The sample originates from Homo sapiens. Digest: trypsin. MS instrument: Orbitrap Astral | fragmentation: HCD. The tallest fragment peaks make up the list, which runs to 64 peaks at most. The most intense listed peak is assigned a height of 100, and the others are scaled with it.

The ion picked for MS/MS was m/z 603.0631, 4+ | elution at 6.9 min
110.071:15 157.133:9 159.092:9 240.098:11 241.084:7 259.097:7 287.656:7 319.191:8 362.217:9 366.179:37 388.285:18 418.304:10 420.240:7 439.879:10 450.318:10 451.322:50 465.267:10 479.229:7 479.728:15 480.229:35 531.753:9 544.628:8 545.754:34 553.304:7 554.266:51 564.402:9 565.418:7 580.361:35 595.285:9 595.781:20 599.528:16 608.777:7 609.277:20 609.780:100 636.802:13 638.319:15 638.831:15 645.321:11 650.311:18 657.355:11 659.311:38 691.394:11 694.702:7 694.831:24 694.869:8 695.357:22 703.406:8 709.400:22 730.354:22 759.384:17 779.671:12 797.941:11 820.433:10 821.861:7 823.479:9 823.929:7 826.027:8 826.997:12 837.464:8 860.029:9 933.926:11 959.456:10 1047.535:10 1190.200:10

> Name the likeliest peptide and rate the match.
(tmtpro)-C(cam)HELDMQVAALQEEK(tmtpro) - 0.99

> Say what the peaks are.
110.071,H immonium
366.179,b3++
451.322,y1+
480.229,b5++
545.754,b6++
580.361,y2+
609.780,b7++
650.311,b8-H2O++
659.311,b8++
691.394,y3-H2O+
694.831,b9++
709.400,y3+
730.354,b10++
820.433,y4-NH3+
837.464,y4+
959.456,b5+

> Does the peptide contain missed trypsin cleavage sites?
None.

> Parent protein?
Protein Hook homolog 3 (HOOK3, Q86VS8), residues 199 to 213.

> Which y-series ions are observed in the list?
y1, y2, y3 and y4.